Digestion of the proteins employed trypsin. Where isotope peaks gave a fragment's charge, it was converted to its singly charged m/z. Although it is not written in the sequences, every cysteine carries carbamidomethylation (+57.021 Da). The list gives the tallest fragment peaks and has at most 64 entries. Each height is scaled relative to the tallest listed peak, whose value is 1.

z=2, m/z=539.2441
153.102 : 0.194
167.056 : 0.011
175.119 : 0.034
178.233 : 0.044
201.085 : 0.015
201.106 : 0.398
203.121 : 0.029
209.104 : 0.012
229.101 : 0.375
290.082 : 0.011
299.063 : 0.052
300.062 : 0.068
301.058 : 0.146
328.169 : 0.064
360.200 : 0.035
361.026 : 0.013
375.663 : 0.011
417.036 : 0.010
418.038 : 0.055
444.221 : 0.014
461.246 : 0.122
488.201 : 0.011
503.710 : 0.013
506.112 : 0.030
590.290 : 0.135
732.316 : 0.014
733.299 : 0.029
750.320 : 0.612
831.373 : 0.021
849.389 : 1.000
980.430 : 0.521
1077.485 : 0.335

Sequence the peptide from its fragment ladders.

At charge 2+, a precursor m/z of 539.2441 gives a neutral mass of 1076.474 Da.

Here is the y series, read from the C-terminus and starting from water plus a proton (19.018):
y1 175.119: +156.101 = R
y3 360.200: +185.081 = a mass that would fit A + N, or G + Q
y4 461.246: +101.046 = T
y5 590.290: +129.044 = E
y6 750.320: +160.030 = C(+57.02)
y7 849.389: +99.069 = V
y8 980.430: +131.041 = M
From: last y ion; to: whole peptide (MH+); difference: 97.05 = P

b ions in order from the N-terminus, measured from a proton (1.007):
b2 229.101: +228.094 = a mass that would fit D + L/I, or E + V, or M + P, or N + N
b3 328.169: +99.068 = V
b4 488.201: +160.032 = C(+57.02)

Result: PMVCET[185.081]R, incomplete where a mass is shown.

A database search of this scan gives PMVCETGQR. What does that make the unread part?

185.081 Da is GQ, whose residues add up to 185.080.
Its calculated mass is 1076.474 Da, and the precursor gives 1076.474.

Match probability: 0.99
Fragment ions:
- y1, 175.119
- a2, 201.106
- b2, 229.101
- int CE, 290.082
- b3, 328.169
- y3, 360.200
- y6++, 375.663
- y4-NH3, 444.221
- y4, 461.246
- b4, 488.201
- y5, 590.290
- y6-H2O, 732.316
- y6-NH3, 733.299
- y6, 750.320
- y7-H2O, 831.373
- y7, 849.389
- y8, 980.430
- precursor, 1077.485